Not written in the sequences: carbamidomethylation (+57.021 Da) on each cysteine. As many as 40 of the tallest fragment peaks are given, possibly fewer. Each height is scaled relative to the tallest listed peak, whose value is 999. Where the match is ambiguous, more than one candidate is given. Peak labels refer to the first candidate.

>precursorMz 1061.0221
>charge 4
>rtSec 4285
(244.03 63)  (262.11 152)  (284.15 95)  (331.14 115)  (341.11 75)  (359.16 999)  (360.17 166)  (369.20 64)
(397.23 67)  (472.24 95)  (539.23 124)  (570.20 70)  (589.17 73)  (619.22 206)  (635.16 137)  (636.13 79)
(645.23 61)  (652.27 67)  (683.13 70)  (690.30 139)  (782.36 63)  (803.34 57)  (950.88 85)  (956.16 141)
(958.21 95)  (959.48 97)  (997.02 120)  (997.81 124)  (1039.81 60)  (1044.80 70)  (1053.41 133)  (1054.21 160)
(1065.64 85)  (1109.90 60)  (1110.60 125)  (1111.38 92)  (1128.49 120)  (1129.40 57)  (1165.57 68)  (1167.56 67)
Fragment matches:
262.11,y2
359.16,y3
472.24,y4
1128.49,y10
539.23,b5
652.27,b6
997.02,b17^2
1109.90,b19^2
244.03,y2-H2O
341.11,y3-H2O
1053.41,b18^2 or y9-H2O
360.17,y3 iso1
1129.40,y10 iso1
Peptide call: IPQSLIEEFEKTEEDGM(+15.99)ILIPGGFFEFGLNENEIPDK
Chance of being right: 90%
Molecular formula: C192H290N42O64S; Error: +3.4 ppm; Organism: Bacillus subtilis; Precursor neutral mass: 4240.059 Da

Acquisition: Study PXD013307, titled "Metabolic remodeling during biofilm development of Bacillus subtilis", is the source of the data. Species: Bacillus subtilis subsp. subtilis NCIB 3610 = ATCC 6051 = DSM 10. Conditions of this sample: strain: NCIB 3610; material: pellicle biofilm cells; time: 28 h. The proteins underwent trypsin digestion. Which fragmentation method? HCD. Fragment tolerance: 0.5 m/z.